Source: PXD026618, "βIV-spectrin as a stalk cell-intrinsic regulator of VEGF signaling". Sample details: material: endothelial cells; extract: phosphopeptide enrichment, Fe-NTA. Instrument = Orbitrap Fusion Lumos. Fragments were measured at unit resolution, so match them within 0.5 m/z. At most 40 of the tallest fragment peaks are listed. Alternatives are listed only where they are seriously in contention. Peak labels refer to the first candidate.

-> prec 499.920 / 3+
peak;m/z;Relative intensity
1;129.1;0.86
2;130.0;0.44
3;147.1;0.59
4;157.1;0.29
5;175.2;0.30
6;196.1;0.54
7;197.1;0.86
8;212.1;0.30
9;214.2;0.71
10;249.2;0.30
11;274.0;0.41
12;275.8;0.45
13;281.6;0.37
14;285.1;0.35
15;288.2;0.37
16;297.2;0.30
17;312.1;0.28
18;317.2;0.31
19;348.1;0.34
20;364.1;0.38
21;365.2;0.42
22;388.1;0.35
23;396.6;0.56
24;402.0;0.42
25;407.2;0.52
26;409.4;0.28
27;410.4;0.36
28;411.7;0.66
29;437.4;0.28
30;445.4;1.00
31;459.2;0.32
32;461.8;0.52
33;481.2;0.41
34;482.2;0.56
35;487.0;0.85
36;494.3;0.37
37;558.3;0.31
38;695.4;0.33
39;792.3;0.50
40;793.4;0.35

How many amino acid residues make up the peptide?
Residues: 14.

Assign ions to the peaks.
y1 +K: 147.1
y3 +GL: 317.2
y4 +A: 388.1
y5 +A: 459.2
y6 +V: 558.3
y7 +H: 695.4
y7²⁺: 348.1
y8 +P: 792.3
y9²⁺ +P: 445.4
y9³⁺: 297.2
b3²⁺ +QIA: 157.1
b7²⁺: 402.0
y1-H2O: 129.1
a2: 214.2
a3: 285.1
prec-H2O³⁺: 494.3

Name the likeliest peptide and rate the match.
1. QIADT(ph)PPHVAAGLK (0.99)

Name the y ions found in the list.
y1, y3, y4, y5, y6, y7, y8 and y9.

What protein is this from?
Splicing factor 45 (Rbm17, Q8JZX4), residues 67 to 80.

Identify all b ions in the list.
b3 and b7.

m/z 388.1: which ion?
The signal at m/z 388.1 corresponds to y4, namely the last 4 residues (AGLK), charge 1+.